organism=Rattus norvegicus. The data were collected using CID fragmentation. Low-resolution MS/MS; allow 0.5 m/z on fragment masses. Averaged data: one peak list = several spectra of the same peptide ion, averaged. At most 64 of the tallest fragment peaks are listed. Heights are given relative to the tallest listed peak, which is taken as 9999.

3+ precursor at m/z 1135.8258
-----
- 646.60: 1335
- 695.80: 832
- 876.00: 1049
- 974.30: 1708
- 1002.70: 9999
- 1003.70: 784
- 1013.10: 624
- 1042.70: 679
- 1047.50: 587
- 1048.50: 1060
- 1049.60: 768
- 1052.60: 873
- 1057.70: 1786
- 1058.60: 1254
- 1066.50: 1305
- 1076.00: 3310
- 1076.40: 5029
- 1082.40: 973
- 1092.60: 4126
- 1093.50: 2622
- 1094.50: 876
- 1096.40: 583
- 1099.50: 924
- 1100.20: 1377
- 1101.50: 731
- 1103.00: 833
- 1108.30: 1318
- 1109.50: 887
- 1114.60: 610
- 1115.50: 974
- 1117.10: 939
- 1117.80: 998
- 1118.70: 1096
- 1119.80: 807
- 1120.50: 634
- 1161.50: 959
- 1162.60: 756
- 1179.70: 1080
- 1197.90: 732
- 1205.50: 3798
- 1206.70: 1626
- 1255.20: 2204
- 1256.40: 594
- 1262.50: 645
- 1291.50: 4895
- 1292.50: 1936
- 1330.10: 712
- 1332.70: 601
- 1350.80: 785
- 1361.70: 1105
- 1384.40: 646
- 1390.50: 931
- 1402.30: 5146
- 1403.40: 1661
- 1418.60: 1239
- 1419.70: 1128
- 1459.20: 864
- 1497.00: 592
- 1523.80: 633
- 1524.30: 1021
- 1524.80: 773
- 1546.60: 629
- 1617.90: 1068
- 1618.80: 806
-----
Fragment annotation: y12^2 (695.80), y15^2 (876.00), y17^2 (974.30), y18^2 (1002.70), b8 (1013.10), y9 (1047.50), b18^2 (1057.70), y19^2 (1076.40), b20^2 (1179.70), b10 (1255.20), y11 (1291.50), y11 13C (1292.50), b11-H2O (1384.40), y12 (1390.50), b11 (1402.30), b11 13C (1403.40), b12 (1459.20), b26^2 (1524.30)
Interpretation: DESC[+57.0215]C[+57.0215]MTEEIFGPVTC[+57.0215]VVPFDSEEEVIAR
Estimated probability: 90%
Mods: carbamidomethylation on C4, carbamidomethylation on C5 and carbamidomethylation on C16; Elemental formula: C143H221N35O53S4; Monoisotopic mass: 3404.4557 Da; Explained intensity: 45%; Cleavages seen: 9 of 28; Order taken from the database: D1-E8, E9-I10, P13-V14, T15-V17, P19-F20, D21-V26, I27-R29